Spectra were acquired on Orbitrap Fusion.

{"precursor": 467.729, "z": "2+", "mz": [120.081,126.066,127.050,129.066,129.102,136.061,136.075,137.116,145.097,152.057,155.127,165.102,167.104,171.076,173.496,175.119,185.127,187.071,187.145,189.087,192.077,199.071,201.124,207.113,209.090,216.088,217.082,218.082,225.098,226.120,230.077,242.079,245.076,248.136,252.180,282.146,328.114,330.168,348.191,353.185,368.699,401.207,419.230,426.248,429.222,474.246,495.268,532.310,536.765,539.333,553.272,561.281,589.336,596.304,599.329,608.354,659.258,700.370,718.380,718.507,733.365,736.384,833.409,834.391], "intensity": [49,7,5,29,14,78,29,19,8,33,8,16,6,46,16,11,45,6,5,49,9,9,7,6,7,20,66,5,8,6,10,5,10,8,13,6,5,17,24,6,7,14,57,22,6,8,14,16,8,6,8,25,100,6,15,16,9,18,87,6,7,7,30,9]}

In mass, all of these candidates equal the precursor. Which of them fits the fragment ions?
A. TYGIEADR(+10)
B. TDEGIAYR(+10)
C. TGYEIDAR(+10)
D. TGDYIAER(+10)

Best fit: B
b and y ions that find a matching peak: 2 for A, 8 for B, 2 for C and 2 for D.

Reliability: confident, 99%
Matched peaks: imm. Y = 136.075, y1 = 185.127, internal-EG = 187.071, a2 = 189.087, b2-H2O = 199.071, b2 = 217.082, b2 M+1 = 218.082, internal-DE = 245.076, b3-H2O = 328.114, y2 = 348.191, y3 = 419.230, y4 = 532.310, y5 = 589.336, y6-H2O = 700.370, y6 = 718.380, y7 = 833.409